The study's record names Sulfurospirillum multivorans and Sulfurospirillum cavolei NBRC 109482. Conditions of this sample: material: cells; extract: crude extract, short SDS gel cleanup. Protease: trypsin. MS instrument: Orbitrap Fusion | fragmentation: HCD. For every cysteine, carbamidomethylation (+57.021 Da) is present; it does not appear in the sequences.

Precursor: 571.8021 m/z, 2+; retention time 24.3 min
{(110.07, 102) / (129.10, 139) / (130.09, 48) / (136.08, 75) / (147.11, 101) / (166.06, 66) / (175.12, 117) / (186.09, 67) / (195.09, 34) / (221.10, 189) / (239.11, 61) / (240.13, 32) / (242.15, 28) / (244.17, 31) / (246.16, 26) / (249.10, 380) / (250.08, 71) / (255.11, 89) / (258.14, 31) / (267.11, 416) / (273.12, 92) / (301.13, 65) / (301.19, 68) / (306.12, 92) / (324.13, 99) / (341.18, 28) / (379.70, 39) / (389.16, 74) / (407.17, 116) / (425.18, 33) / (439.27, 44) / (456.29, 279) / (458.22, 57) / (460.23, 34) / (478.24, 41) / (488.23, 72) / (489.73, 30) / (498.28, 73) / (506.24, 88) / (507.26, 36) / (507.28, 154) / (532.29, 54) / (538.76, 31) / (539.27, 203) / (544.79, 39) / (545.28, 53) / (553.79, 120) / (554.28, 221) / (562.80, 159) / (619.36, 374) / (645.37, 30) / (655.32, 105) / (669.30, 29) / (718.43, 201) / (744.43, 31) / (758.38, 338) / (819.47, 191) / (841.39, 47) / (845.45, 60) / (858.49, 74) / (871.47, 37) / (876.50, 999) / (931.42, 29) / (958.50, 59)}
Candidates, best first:
  EHGTVYPIAR - secure, 99%
Mods: none
Precursor error: +1.4 ppm
Intensity explained: 59%
Bond coverage: 8 of 9
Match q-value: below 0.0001
Source protein: UDP-N-acetylglucosamine 4-epimerase (SMUL_2472, A0AA86AQ39)
Position in protein: 140-149
Taxon: Sulfurospirillum multivorans
Measured neutral mass: 1141.590 Da
Order not shown by the fragments: P7-I8
Ions assigned: 876.50 (y8+); 267.11 (b2+); 249.10 (b2-H2O+); 619.36 (y5+); 456.29 (y4+); 718.43 (y6+); 819.47 (y7+); 562.80 (parent-H2O++); 507.28 (y9++); 175.12 (y1+); 407.17 (b4-H2O+); 110.07 (immonium H); 324.13 (b3+); 306.12 (b3-H2O+); 506.24 (b5-H2O+); 136.08 (immonium Y); 858.49 (y8-H2O+); 498.28 (y9-H2O++); 239.11 (a2+); 439.27 (y4-NH3+); 195.09 (internal HG); 425.18 (b4+); 240.13 (internal GTV-H2O); 258.14 (internal GTV); 669.30 (b6-H2O+); 246.16 (y2+)